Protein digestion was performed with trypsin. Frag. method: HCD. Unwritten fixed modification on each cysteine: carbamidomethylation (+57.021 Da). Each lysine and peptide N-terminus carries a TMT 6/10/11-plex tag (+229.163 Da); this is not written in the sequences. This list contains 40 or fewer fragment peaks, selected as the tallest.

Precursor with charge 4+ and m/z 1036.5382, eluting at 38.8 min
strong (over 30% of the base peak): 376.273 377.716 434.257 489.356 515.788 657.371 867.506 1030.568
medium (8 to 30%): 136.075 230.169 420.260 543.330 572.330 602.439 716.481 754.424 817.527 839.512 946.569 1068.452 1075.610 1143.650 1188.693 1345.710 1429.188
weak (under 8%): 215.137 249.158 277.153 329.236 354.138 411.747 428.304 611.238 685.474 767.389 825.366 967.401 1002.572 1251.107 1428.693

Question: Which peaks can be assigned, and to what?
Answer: 376.273 [y1], 489.356 [y2], 602.439 [y3], 716.481 [y4], 817.527 [y5], 946.569 [y6], 1075.610 [y7], 1188.693 [y8], 329.236 [b1], 428.304 [b2], 543.330 [b3], 657.371 [b4], 754.424 [b5], 867.506 [b6], 1030.568 [b7], 1143.650 [b8], 1345.710 [b10], 1428.693 [b25++], 839.512 [a6], 1002.572 [a7], 215.137 [internal LT], 249.158 [internal IY-CO], 277.153 [internal IY], 354.138 [internal ESH], 136.075 [imm(Y)], 230.169 [cleaved tag], 1429.188 [b25++ iso1]

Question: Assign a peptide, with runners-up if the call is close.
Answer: VVDNPIYLSDMGAALTGAESHELQDVLEETNILK (confidence 0.99)

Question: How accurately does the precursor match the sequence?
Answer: Compared with the calculated m/z (1036.5447), the error amounts to -6.3 ppm.

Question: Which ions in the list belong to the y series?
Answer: y1, y2, y3, y4, y5, y6, y7 and y8.

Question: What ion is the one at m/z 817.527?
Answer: For m/z 817.527, the assignment is y5: the last 5 residues (TNILK), charge 1+.